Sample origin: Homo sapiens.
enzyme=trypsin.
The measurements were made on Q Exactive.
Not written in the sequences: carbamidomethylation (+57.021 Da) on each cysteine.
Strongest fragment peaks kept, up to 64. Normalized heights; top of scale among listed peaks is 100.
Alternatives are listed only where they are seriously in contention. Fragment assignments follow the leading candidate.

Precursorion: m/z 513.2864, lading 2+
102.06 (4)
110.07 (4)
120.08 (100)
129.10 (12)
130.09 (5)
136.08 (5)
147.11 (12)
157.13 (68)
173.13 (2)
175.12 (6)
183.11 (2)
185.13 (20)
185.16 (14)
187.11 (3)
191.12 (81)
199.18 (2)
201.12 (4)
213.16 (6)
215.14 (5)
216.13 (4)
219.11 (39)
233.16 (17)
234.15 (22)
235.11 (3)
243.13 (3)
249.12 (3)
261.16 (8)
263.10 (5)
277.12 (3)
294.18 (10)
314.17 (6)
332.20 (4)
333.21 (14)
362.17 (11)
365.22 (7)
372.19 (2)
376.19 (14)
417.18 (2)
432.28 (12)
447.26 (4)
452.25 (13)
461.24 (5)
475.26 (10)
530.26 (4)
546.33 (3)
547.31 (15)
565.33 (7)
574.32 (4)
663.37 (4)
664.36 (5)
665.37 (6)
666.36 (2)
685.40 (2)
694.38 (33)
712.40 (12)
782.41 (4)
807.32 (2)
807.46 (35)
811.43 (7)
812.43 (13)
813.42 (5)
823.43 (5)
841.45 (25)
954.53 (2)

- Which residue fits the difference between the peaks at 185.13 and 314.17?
  The gap equals 129.04 and corresponds to glutamate (E), which has a residue mass of 129.04.

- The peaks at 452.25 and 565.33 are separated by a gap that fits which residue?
  Delta = 113.08; match: leucine or isoleucine (L/I) (residue mass 113.08).

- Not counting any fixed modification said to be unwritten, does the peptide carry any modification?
  The answer is no.

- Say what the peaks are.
  y1 +K at 147.11; y2 +F at 294.18; y3 +A at 365.22; y4 +S at 452.25; y5 +L at 565.33; y6 +F at 712.40; y7 +E at 841.45; y8 +I at 954.53; b2 +AI at 185.13; b3 +E at 314.17; b4 +F at 461.24; b5 +L at 574.32; y1-H2O at 129.10; y1-NH3 at 130.09; y7-H2O at 823.43; a2 at 157.13; a5 at 546.33; immonium E at 102.06; immonium F at 120.08

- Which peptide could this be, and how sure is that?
  AIEFLSAFK
Estimated confidence: 0.99